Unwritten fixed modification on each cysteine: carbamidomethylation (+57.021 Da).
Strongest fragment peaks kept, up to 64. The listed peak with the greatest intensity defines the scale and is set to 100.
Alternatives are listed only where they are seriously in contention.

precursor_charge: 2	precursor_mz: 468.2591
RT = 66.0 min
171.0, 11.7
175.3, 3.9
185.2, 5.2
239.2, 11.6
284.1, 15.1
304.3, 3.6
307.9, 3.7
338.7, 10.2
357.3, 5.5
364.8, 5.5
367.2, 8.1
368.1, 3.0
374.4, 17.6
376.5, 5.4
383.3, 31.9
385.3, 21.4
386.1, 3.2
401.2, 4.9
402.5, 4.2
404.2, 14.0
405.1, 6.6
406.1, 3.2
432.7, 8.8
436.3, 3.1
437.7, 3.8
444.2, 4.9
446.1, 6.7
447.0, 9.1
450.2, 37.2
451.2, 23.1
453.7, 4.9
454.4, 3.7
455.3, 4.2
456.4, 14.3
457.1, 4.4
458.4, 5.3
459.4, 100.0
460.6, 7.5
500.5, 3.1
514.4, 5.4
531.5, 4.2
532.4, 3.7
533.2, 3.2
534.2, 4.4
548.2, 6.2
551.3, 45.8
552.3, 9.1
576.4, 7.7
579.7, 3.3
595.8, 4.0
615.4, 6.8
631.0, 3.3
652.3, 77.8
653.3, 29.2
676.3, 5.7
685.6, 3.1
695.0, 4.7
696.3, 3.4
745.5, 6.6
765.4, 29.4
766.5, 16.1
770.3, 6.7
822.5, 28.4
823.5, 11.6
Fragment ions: y3 +THF 404.2, y4 +F 551.3, y5 +T 652.3, y6 +L 765.4, y6++ 383.3, y7 +G 822.5, b2 +LG 171.0, b3 +L 284.1, b4 +T 385.3, y6-H2O++ 374.4, b4-H2O 367.2, b5-H2O 514.4, b6-H2O 615.4, a4 357.3, parent-H2O++ 459.4, y4 isotope 552.3, y5 isotope 653.3, y6 isotope 766.5, y7 isotope 823.5
Proposed peptide: LGLTFTHF
Confidence in the match: high
Monoisotopic mass: 934.4913 Da
Mass error: +13.2 ppm
Matched intensity: 63%
Bonds covered: 5 of 7

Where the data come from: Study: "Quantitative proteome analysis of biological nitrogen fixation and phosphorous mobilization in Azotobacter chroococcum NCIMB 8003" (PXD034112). Cleavage enzyme: trypsin. Peptides were fragmented with CID and the spectra were recorded on Orbitrap Fusion. Fragment masses are of low resolution, good to about 0.5 m/z.